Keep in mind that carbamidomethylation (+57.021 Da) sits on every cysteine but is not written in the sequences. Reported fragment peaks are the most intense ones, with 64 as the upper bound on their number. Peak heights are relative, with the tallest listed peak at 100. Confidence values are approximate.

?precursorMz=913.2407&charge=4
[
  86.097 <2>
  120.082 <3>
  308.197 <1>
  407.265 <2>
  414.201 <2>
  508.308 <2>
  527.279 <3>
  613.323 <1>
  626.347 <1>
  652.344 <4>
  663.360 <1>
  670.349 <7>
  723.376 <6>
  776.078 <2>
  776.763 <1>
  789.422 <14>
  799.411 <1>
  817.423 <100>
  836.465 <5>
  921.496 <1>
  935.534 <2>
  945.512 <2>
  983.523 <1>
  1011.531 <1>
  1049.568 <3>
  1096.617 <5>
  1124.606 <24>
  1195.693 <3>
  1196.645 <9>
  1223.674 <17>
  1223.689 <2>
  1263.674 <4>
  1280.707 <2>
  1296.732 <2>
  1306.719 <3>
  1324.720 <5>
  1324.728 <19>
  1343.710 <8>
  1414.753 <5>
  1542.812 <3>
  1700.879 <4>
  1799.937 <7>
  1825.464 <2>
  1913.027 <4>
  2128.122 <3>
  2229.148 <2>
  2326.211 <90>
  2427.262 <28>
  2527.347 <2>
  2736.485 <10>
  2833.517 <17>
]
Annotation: 817.42 b(7)+; 2326.21 y(21)+; 2427.26 y(22)+; 1124.61 b(10)+; 1324.73 b(12)+; 2833.52 y(26)+; 1223.67 b(11)+; 789.42 a(7)+; 2736.49 y(25)+; 1196.65 y(10)+; 1343.71 y(11)+; 670.35 b(6)+; 1799.94 y(16)+; 723.38 y(6)+; 1096.62 a(10)+; 836.47 y(7)+; 1414.75 y(12)+; 652.34 y(5)+; 1263.67 y(23)++; 1700.88 y(15)+; 1913.03 y(17)+; 1049.57 y(9)+; 1306.72 b(12)-H2O+; 120.08 immonium F; 527.28 internal PTSQI; 2128.12 y(19)+; 1542.81 y(13)+; 776.08 y(21)+++; 1296.73 a(12)+; 414.20 internal PTSQ; 86.10 immonium L/I; 407.27 internal PPLV; 935.53 y(8)+; 1825.46 parent++; 2229.15 y(20)+; 626.35 internal PTSQIV; 799.41 b(7)-H2O+; 308.20 internal PPL; 613.32 b(5)+; 1011.53 b(9)+; 663.36 y(11)-H2O++
Leading candidate: VREDLGFPPLVTPTSQIVGTQAFFNVLAGERYK
Confidence in the match: 99%
Next best: none in contention
Formula: C168H261N43O48 | Cleavages seen: 22 of 32 | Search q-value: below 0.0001 | Observed mass: 3648.934 Da

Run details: The sample analysed here came from Pseudomonas fluorescens. Experimental condition: material: cells; medium: BHI broth; time: 24 h growth; extract: whole-cell lysate, tryptic digest. Cleavage enzyme: trypsin. The mass spectrometer used for acquisition was TripleTOF 6600.